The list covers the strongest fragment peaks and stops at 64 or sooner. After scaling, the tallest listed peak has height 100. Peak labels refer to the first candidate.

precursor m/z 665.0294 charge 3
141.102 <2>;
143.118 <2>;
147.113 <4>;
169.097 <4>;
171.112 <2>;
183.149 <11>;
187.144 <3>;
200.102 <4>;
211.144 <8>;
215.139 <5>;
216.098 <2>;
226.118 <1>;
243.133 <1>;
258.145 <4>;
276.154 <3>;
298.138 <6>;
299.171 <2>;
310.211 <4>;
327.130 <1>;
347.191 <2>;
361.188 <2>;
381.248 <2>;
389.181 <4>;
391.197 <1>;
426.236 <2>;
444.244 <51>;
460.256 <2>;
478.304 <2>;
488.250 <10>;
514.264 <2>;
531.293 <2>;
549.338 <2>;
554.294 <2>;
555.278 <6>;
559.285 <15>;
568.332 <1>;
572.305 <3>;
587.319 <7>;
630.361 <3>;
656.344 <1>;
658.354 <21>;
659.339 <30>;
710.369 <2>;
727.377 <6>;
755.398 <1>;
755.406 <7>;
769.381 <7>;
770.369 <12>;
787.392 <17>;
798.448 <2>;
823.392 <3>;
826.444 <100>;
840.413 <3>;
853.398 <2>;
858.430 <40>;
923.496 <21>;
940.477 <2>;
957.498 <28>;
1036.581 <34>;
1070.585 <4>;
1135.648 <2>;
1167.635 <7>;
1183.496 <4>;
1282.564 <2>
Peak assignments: y1 at 147.11, y2 at 276.15, y3 at 347.19, y4 at 444.24, y5 at 572.31, y6 at 659.34, y7 at 787.39, y8 at 858.43, y9 at 957.50, y10 at 1070.59, y11 at 1167.64, b5 at 488.25, b6 at 587.32, b7 at 658.35, b8 at 755.41, b9 at 826.44, b10 at 923.50, b11 at 1036.58, b12 at 1135.65, y2-H2O at 258.15, y4-H2O at 426.24, y5-H2O at 554.29, y5-NH3 at 555.28, y7-H2O at 769.38, y7-NH3 at 770.37, y8-H2O at 840.41, y9-NH3 at 940.48, a5 at 460.26, a7 at 630.36, a9 at 798.45, int. PA-CO at 141.10, int. VA-CO at 143.12, int. PA at 169.10, int. VA at 171.11, int. PI-CO at 183.15, int. AQ at 200.10, int. PI at 211.14, int. QS at 216.10, int. QP at 226.12, int. PAE at 298.14, int. VAQ at 299.17, int. PIV at 310.21, int. APIV at 381.25, int. PAGY at 389.18, int. AGYV at 391.20, int. PAPIV at 478.30, int. PAPIVA at 549.34, int. PAGYVA at 559.29
Potential peptides:
1. VPAGYVAPAPIVAQSQPAEK: 98%
Mods: none
Formula: C91H145N23O27
Calculated monoisotopic mass: 1992.0680 Da
Precursor mass error: -0.8 ppm
Intensity explained: 93%
Bonds covered: 15 of 19
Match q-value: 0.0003
Neutral mass: 1992.066 Da
Stretches of unproven order: V1-Y5

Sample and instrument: This one is from Flavobacterium johnsoniae. Conditions of this sample: strain: CJ1827 (streptomycin-resistant derivative of ATCC 17061); material: cell lysate; medium: Casitone Yeast Extract (CYE); extract: anti-GFP co-immunoprecipitation after DSSO cross-linking. The enzyme used for digestion was trypsin. The experiment used Q Exactive Plus as its mass spectrometer. Fragments with a clear isotope pattern were recalculated as singly charged ions.